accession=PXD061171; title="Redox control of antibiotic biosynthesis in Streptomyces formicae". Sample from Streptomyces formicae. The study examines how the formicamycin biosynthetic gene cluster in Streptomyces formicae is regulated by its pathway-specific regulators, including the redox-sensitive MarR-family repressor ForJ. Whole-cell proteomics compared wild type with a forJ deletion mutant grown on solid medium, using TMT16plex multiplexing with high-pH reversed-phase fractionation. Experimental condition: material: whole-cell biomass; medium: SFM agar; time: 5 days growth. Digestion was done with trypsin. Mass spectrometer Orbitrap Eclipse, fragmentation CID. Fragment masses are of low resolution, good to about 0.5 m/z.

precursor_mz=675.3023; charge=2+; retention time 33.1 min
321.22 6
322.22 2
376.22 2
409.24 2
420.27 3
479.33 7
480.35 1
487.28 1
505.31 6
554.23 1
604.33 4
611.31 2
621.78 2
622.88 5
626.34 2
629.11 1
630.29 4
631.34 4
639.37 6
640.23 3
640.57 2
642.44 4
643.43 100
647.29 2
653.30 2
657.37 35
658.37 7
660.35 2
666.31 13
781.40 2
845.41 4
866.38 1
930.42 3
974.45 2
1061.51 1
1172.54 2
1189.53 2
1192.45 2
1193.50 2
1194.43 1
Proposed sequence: (+304.21)-DYM(+15.99)DESGGR
How sure: 0.90
Molecular formula: C48[13C]7H85N13[15N]2O22S
Error: +0.8 ppm
Intensity explained: 12%
Precursor neutral mass: 1348.590 Da
Interpreted peaks:
321.22 6 unassigned
322.22 2 unassigned
376.22 2 unassigned
409.24 2 unassigned
420.27 3 b1
479.33 7 unassigned
480.35 1 unassigned
487.28 1 unassigned
505.31 6 y5
554.23 1 unassigned
604.33 4 unassigned
611.31 2 unassigned
621.78 2 unassigned
622.88 5 unassigned
626.34 2 unassigned
629.11 1 unassigned
630.29 4 unassigned
631.34 4 unassigned
639.37 6 unassigned
640.23 3 unassigned
640.57 2 unassigned
642.44 4 unassigned
643.43 100 unassigned
647.29 2 unassigned
653.30 2 unassigned
657.37 35 unassigned
658.37 7 unassigned
660.35 2 unassigned
666.31 13 prec-18^2
781.40 2 unassigned
845.41 4 b4
866.38 1 unassigned
930.42 3 y8
974.45 2 b5
1061.51 1 b6
1172.54 2 unassigned
1189.53 2 unassigned
1192.45 2 unassigned
1193.50 2 unassigned
1194.43 1 unassigned